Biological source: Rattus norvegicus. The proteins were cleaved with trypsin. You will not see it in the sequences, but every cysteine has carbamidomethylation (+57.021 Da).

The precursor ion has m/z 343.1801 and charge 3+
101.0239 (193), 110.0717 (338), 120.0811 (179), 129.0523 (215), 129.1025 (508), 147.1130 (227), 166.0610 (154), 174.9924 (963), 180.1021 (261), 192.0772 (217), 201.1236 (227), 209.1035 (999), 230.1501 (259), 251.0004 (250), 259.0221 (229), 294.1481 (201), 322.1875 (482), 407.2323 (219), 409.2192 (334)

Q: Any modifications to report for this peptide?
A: Yes, it bears oxidation on M8.

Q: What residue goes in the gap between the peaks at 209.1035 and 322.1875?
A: The difference is 113.0840, which corresponds to leucine or isoleucine (L/I), residue mass 113.0841.

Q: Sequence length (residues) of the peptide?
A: 9 amino acid residues.

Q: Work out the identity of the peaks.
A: 110.0717 -> imm(H), 129.1025 -> y1-H2O, 147.1130 -> y1, 201.1236 -> internal LS, 209.1035 -> b2, 230.1501 -> y2-CH4SO, 294.1481 -> y2, 322.1875 -> b3, 407.2323 -> y3, 409.2192 -> b4

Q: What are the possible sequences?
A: AHLSPDLM(ox)K
ID confidence: 99%
Also possible: none

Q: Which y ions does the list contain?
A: y1, y2 and y3.

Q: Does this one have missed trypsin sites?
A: None present.